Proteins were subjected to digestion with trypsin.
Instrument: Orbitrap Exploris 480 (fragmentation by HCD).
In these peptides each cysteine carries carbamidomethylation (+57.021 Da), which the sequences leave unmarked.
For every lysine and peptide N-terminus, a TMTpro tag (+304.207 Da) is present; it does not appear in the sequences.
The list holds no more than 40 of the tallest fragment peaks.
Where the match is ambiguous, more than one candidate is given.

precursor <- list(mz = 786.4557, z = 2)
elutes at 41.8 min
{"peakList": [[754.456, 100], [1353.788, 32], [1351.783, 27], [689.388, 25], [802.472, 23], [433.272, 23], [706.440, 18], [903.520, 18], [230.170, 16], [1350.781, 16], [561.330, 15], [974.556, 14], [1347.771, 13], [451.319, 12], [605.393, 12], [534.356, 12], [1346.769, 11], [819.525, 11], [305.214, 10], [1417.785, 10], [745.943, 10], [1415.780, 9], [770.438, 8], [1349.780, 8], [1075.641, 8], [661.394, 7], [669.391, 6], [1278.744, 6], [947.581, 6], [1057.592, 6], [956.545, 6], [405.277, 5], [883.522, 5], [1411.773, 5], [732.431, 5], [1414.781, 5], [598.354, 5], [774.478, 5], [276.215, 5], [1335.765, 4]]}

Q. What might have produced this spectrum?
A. QQQLTAM(ox)K
Confidence in the match: confident

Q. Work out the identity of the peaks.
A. 754.456: p-CH4SO^2+, 689.388: b(3), 802.472: b(4), 433.272: b(1), 706.440: y(4)-CH4SO, 903.520: b(5), 561.330: b(2), 974.556: b(6), 451.319: y(1), 605.393: y(3)-CH4SO, 534.356: y(2)-CH4SO, 819.525: y(5)-CH4SO, 305.214: tag ion, 770.438: y(4), 1075.641: y(7)-CH4SO, 661.394: a(3), 669.391: y(3), 947.581: y(6)-CH4SO, 1057.592: b(7)-CH4SO, 956.545: b(6)-H2O, 405.277: a(1), 883.522: y(5), 598.354: y(2), 774.478: a(4)

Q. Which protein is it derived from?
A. Myosin-11 (MYH11, P35749), residues 810 to 817; the same sequence is also encoded elsewhere (other genes: 1).